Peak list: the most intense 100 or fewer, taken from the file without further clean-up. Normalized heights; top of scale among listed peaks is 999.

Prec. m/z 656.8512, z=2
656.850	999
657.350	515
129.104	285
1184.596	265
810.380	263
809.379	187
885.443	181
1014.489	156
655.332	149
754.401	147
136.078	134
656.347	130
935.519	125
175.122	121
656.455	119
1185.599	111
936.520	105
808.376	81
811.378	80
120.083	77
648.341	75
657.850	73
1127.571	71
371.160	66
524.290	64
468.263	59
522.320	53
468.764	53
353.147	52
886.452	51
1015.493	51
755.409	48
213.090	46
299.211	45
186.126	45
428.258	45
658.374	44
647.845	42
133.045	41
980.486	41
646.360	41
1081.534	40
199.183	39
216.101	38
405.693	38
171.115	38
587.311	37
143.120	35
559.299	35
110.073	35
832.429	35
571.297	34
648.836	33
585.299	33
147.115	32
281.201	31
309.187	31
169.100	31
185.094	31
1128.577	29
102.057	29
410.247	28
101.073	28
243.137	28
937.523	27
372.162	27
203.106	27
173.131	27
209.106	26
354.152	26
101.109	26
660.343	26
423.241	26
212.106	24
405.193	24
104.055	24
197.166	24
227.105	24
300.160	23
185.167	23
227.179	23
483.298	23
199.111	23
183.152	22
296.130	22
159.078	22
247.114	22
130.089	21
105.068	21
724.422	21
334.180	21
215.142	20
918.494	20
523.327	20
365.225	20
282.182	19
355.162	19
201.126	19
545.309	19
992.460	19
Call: KGLEMVMTTFR (0.99)
Chemical formula: C57H97N15O16S2
Error: +15.2 ppm
Matched intensity: 50%
Bonds covered: 8 of 10
Protein match: Protein GrpE (grpE, A0AAW9JZN9)
Location: 109-119
Matched peaks: 175.12 = y1+ | 423.24 = y3+ | 524.29 = y4+ | 754.40 = y6+ | 885.44 = y7+ | 1014.49 = y8+ | 1127.57 = y9+ | 1184.60 = y10+ | 186.13 = b2+ | 299.21 = b3+ | 428.26 = b4+ | 559.30 = b5+ | 169.10 = b2-NH3+ | 281.20 = b3-H2O+ | 282.18 = b3-NH3+ | 410.25 = b4-H2O+ | 101.11 = a1+ | 647.85 = precursor-H2O++ | 648.34 = precursor-NH3++ | 656.85 = precursor++ | 300.16 = internal-GLE | 102.06 = imm. E | 104.06 = imm. M | 120.08 = imm. F | 657.35 = precursor++ iso1 | 657.85 = precursor++ iso2 | 755.41 = y6+ iso1 | 886.45 = y7+ iso1 | 1015.49 = y8+ iso1 | 1128.58 = y9+ iso1 | 1185.60 = y10+ iso1

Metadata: Sample conditions: material: bacterial cells; medium: meat simulation medium; time: exponential growth phase. The protease here was trypsin. Recorded with HCD fragmentation (instrument: Q Exactive HF-X).